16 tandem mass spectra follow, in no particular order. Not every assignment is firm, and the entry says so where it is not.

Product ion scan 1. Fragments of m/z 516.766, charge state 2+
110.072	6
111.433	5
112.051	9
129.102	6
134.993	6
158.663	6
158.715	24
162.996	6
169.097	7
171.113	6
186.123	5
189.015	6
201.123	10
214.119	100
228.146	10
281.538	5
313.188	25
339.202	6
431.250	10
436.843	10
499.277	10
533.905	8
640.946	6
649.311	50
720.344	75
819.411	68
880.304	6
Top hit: VNVAMNQTR
Reliability: 90%
Elemental formula: C41H73N15O14S; Protein match: Fe(3+) dicitrate transport ATP-binding protein FecE (fecE, P15031)
Ions assigned:
171.113 → int. VA
186.123 → a(2)+
214.119 → b(2)+
313.188 → b(3)+
649.311 → y(5)+
720.344 → y(6)+
819.411 → y(7)+

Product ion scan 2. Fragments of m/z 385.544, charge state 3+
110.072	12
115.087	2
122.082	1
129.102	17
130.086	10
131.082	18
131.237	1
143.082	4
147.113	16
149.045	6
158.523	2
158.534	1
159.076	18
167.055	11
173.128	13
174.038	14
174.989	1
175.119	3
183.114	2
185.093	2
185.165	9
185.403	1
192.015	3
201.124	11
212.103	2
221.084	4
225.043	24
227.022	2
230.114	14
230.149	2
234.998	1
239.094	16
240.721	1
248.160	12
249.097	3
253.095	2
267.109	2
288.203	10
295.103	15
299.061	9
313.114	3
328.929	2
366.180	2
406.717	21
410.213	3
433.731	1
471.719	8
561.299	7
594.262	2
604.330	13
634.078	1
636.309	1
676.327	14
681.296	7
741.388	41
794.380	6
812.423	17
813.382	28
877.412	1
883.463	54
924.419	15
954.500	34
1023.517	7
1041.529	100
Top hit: ISAAAHNELTK
Reliability: 99%
Elemental formula: C49H83N15O17; Protein match: Type II NADH:quinone oxidoreductase (ndh, P00393)
Ions assigned:
110.072 → imm. H
115.087 → int. AA-CO
129.102 → y(1)-H2O+
130.086 → y(1)-NH3+
131.082 → int. SA-CO
143.082 → int. AA
147.113 → y(1)+
159.076 → int. SA
173.128 → a(2)+
183.114 → b(2)-H2O+
201.124 → b(2)+
212.103 → int. SAA-H2O
230.114 → int. SAA
230.149 → y(2)-H2O+
248.160 → y(2)+
406.717 → y(7)++
604.330 → y(5)+
741.388 → y(6)+
794.380 → b(8)+
812.423 → y(7)+
883.463 → y(8)+
954.500 → y(9)+
1023.517 → y(10)-H2O+
1041.529 → y(10)+

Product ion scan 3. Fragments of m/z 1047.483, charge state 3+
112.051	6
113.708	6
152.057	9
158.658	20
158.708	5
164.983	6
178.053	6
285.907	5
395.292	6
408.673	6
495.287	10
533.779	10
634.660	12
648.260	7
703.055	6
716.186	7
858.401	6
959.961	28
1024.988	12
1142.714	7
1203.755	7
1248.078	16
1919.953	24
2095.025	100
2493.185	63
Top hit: M[+15.9949]GIDTNPANYEPNSINDNWPRETPPGPK
Reliability: 60%
Ions assigned:
495.287 → y(5)+
648.260 → b(6)+
959.961 → y(17)++
2493.185 → y(22)+

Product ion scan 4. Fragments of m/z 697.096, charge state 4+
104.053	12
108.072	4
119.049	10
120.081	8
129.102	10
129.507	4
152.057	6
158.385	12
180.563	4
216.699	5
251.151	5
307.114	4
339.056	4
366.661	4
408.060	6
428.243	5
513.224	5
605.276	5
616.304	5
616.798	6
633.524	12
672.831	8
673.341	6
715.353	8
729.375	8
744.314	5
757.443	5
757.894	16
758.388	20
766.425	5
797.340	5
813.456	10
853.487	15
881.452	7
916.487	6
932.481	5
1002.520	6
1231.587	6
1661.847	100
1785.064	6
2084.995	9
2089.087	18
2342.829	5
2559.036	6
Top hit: IHNGDMQQTVFGILGINEEEQREK
Reliability: 90%
Elemental formula: C118H189N35O41S; Protein match: Aspartate--tRNA ligase (aspS, Q8XCI7)
Ions assigned:
104.053 → imm. M
120.081 → imm. F
129.102 → y(1)-H2O+
251.151 → b(2)+
513.224 → b(9)++
616.304 → y(10)++
672.831 → y(11)++
729.375 → y(12)++
757.894 → y(13)++
1231.587 → y(10)+
1661.847 → y(14)+

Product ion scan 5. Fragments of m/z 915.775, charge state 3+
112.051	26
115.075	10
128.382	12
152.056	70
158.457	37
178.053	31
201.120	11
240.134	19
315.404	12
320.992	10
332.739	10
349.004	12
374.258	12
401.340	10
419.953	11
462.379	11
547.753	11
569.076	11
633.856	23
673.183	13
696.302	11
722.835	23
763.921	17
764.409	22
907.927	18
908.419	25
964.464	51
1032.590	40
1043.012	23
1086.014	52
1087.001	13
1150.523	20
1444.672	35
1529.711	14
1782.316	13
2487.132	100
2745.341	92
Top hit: GTVSTESGVLNQQPYGFNTRFEGEK
Reliability: 60%
Ions assigned:
240.134 → b(3)-H2O+
722.835 → y(12)++
907.927 → y(15)++
964.464 → y(16)++
1086.014 → y(19)++
1150.523 → y(20)++
1444.672 → y(12)+

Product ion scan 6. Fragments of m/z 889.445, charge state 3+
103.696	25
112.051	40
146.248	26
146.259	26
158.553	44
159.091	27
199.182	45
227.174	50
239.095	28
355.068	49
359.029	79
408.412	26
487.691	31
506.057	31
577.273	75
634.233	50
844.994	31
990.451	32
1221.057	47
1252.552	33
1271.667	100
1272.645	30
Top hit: LIGGQIAPDHGEILFDGENIPAM[+15.9949]SR
Reliability: 60%
Ions assigned:
199.182 → a(2)+
227.174 → b(2)+
577.273 → y(5)+
990.451 → y(9)+
1252.552 → y(11)+

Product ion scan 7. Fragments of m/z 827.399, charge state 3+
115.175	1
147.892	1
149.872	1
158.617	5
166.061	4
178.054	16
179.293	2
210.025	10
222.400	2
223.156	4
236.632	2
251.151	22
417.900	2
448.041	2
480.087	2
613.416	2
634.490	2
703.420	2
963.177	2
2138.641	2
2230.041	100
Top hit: LHPEDAESQPLTDDRC[+57.0215]SVAALR
Reliability: 60%
Ions assigned:
223.156 → a(2)+
251.151 → b(2)+
2230.041 → y(20)+

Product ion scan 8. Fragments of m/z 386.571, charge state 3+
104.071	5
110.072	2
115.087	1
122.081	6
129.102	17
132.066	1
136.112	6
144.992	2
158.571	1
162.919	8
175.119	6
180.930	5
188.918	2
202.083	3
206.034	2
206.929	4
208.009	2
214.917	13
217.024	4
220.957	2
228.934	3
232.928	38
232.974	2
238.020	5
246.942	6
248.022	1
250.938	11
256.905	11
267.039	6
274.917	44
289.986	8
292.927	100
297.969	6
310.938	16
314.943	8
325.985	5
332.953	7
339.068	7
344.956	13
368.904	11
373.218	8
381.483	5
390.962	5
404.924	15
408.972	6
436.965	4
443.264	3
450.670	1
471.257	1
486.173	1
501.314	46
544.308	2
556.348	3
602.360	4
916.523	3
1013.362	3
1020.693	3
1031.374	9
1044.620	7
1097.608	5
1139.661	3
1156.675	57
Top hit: IKSNITPTRK
Reliability: 90%
Elemental formula: C50H92N16O15; Protein match: Acetyl-coenzyme A carboxylase carboxyl transferase subunit beta (accD, P0A9Q6)
Ions assigned:
129.102 → y(1)-H2O+
443.264 → b(4)+
501.314 → y(4)+
556.348 → b(5)+
602.360 → y(5)+
916.523 → y(8)+
1044.620 → y(9)+

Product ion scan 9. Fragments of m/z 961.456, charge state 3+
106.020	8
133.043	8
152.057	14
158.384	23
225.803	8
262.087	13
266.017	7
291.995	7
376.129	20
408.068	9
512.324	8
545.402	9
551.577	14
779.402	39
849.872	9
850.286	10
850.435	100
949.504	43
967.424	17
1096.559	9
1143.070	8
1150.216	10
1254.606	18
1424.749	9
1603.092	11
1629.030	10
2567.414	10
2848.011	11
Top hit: C[+57.0215]TNPQWKEQGLNSENFVAFNLTER
Reliability: 90%
Elemental formula: C125H188N36O41S; Protein match: Phosphoenolpyruvate carboxykinase (ATP) (pckA, Q8X733)
Ions assigned:
133.043 → a(1)+
262.087 → b(2)+
376.129 → b(3)+
779.402 → y(6)+
850.435 → y(7)+
949.504 → y(8)+
967.424 → b(16)++
1096.559 → y(9)+

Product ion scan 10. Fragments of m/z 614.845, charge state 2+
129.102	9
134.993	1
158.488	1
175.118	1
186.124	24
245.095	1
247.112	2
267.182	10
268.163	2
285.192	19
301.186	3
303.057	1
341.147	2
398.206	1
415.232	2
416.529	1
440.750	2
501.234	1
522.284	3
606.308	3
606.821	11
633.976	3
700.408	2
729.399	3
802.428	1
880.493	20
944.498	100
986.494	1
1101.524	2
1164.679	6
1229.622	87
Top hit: GKVPM[+15.9949]NIVAQR
Reliability: 90%
Elemental formula: C52H93N17O15S; Protein match: Trigger factor (tig, P0A851)
Ions assigned:
175.118 → y(1)+
186.124 → b(2)+
245.095 → int. PM[+15.9949]
267.182 → b(3)-H2O+
268.163 → b(3)-NH3+
285.192 → b(3)+
522.284 → y(9)++
700.408 → y(6)+
880.493 → y(8)-CH4SO+
944.498 → y(8)+

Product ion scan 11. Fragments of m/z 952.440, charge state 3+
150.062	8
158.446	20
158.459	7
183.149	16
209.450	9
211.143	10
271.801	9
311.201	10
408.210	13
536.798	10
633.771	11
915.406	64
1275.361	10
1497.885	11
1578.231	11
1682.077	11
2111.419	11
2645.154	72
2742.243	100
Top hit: LPPASSSTTSGASNTSSTSQGDIM[+15.9949]DQRR
Reliability: 60%
Ions assigned:
183.149 → a(2)+
211.143 → b(2)+
2645.154 → y(26)+
2742.243 → y(27)+

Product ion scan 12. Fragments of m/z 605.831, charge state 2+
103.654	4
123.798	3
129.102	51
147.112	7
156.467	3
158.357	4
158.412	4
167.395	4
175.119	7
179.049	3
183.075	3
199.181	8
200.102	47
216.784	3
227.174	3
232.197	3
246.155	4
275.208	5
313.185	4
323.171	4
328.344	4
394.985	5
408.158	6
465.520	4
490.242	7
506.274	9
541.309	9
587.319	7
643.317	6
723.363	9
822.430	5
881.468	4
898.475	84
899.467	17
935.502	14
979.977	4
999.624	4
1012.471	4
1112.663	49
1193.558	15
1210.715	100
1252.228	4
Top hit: AQIPGALEGAQR
Reliability: 80%
Ions assigned:
175.119 → y(1)+
183.075 → b(2)-NH3+
200.102 → b(2)+
313.185 → b(3)+
506.274 → y(10)++
898.475 → y(9)+

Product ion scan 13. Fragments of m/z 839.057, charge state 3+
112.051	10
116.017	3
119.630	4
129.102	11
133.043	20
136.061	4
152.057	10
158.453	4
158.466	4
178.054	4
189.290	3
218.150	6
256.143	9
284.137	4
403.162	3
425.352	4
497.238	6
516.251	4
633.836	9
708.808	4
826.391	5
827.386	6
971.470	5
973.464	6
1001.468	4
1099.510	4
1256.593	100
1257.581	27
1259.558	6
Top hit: ASNELAKEQGAC[+57.0215]PWFNETTYAK
Reliability: 90%
Elemental formula: C110H163N29O37S; Protein match: Ribonucleoside-diphosphate reductase 1 subunit alpha (nrdA, P00452)
Ions assigned:
129.102 → y(1)-H2O+
133.043 → imm. C(cam)
218.150 → y(2)+
256.143 → int. PW-CO
284.137 → int. PW
497.238 → b(5)-H2O+
708.808 → y(11)++
826.391 → y(7)+
971.470 → b(9)+
973.464 → y(8)+
1256.593 → y(10)+
1259.558 → b(12)+

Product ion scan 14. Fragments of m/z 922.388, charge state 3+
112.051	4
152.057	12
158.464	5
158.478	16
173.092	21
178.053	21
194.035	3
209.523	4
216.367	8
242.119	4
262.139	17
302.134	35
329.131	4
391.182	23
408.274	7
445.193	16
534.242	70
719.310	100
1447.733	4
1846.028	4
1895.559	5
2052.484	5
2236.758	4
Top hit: LYGDDGDDYISGGQGDDQLFGGSGNDK
Reliability: 60%
Ions assigned:
262.139 → y(2)+
391.182 → y(8)++
719.310 → y(14)++

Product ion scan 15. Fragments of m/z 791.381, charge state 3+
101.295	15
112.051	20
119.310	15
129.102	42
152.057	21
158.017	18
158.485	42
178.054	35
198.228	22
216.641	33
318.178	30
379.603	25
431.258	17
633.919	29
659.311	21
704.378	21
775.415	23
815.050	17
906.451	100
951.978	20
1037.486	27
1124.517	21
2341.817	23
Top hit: LKTSYEPQEATSMMALC[+57.0215]INGK
Reliability: 90%
Elemental formula: C100H166N26O34S3; Protein match: Protease HtpX (htpX, P23894)
Ions assigned:
129.102 → y(1)-H2O+
318.178 → y(3)+
431.258 → y(4)+
659.311 → b(12)-H2O++
704.378 → y(6)+
775.415 → y(7)+
906.451 → y(8)+
1037.486 → y(9)+
1124.517 → y(10)+

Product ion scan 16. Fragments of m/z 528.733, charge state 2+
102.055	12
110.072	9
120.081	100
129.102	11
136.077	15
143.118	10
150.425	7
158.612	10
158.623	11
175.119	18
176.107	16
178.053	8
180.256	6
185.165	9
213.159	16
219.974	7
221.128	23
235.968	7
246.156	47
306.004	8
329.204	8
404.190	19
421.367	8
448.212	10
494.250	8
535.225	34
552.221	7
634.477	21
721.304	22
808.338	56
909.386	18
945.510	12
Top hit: FTSWMGGDR
Reliability: 99%
Elemental formula: C46H65N13O14S; Protein match: Phosphoenolpyruvate carboxylase (ppc, Q8X743)
Ions assigned:
120.081 → imm. F
175.119 → y(1)+
221.128 → a(2)+
404.190 → y(4)+
535.225 → y(5)+
721.304 → y(6)+
808.338 → y(7)+
909.386 → y(8)+

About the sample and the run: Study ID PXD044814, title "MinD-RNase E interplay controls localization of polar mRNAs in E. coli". Derived from Escherichia coli. Enzyme: trypsin. Tandem mass spectra were obtained on Q Exactive Plus. The software merged each recognised isotope cluster into one peak at charge 1.